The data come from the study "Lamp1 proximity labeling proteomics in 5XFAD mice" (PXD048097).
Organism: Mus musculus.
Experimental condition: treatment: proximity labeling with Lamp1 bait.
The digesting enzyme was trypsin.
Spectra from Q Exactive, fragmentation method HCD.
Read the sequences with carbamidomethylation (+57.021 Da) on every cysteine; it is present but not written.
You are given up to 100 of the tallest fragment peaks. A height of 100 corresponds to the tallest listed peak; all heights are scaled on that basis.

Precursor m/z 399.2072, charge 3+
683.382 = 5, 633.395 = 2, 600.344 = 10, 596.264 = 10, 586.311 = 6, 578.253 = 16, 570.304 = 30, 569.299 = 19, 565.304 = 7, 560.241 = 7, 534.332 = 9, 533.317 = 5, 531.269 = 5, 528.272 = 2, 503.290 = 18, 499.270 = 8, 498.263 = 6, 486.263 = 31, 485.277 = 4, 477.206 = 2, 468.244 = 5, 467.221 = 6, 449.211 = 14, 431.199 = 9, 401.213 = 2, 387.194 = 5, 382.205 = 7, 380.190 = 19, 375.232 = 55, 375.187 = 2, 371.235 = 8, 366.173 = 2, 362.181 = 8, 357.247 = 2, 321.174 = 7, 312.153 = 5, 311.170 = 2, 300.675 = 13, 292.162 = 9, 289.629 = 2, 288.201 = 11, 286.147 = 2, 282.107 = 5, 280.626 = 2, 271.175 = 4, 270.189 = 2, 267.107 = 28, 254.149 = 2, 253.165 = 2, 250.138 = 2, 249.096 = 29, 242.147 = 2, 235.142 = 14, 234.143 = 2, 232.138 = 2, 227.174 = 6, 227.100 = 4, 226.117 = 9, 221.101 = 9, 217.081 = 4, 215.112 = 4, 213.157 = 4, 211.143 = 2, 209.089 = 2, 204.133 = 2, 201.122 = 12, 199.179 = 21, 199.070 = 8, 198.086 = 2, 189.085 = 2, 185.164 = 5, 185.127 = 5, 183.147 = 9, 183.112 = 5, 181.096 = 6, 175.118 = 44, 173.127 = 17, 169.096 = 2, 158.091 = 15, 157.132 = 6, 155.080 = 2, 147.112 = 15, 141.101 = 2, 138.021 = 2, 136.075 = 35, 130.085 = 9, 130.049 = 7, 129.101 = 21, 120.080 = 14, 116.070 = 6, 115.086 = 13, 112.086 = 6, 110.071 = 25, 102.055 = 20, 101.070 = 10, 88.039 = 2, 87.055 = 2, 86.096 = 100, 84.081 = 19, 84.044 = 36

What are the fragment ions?
imm(E-H2O) (84.044), imm(L/I) (86.096), imm(Q) (101.070), a1 (102.055), imm(H) (110.071), imm(R-NH3) (112.086), y1-NH3 (158.091), int. LS-CO (173.127), y1 (175.118), int. LS-H2O (183.112), int. SE-CO (189.085), int. SE-H2O (199.070), int. LS (201.122), int. EP-H2O (209.089), int. SE (217.081), int. PQ (226.117), int. EP (227.100), b2-H2O (249.096), b2 (267.107), y2-H2O (270.189), y2-NH3 (271.175), y2 (288.201), b5-H2O^2+ (289.629), y5-NH3^2+ (292.162), y5^2+ (300.675), b3-H2O (362.181), y3 (375.232), b3 (380.190), b4-H2O (449.211), b4 (467.221), y4-H2O (485.277), y4-NH3 (486.263), y4 (503.290), b5-H2O (578.253), b5 (596.264), y5 (600.344)

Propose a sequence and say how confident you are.
EHLSEPQSLR (99%)

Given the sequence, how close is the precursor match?
The calculated value is m/z 399.2070, and the resulting error is +0.4 ppm.

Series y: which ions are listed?
y1, y2, y3, y4 and y5.

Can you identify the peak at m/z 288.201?
m/z 288.201 represents y2, namely the last 2 residues (LR), charge 1+.

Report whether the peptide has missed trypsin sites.
Missed sites: 0.